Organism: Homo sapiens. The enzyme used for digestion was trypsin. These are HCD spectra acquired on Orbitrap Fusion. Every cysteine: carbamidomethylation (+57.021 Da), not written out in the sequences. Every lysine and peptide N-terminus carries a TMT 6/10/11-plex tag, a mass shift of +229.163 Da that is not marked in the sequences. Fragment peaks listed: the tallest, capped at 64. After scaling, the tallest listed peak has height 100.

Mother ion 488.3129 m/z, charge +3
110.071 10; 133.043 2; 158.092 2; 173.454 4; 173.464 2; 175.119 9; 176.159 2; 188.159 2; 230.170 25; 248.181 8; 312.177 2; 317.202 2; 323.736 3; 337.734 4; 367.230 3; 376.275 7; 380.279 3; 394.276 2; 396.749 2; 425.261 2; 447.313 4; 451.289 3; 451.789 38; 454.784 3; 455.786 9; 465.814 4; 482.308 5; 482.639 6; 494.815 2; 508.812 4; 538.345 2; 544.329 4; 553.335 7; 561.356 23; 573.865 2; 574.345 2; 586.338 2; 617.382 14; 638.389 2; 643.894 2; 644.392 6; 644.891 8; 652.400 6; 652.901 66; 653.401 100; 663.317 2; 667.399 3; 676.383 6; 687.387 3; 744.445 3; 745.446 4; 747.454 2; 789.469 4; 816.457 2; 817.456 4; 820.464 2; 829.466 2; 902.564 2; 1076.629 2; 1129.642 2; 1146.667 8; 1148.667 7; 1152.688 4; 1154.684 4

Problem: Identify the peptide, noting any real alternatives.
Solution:
  SKIDNAK [very strong, 99%]

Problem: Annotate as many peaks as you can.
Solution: 230.17 cleaved tag; 317.20 b_1; 337.73 b_2(2+); 376.28 y_1; 394.28 b_3(2+); 447.31 y_2; 451.79 b_4(2+); 482.31 prec-H2O(3+); 482.64 prec-NH3(3+); 508.81 b_5(2+); 544.33 b_6(2+); 561.36 y_3; 573.87 y_6(2+); 676.38 y_4; 789.47 y_5; 902.56 b_4

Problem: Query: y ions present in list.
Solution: y1, y2, y3, y4, y5 and y6.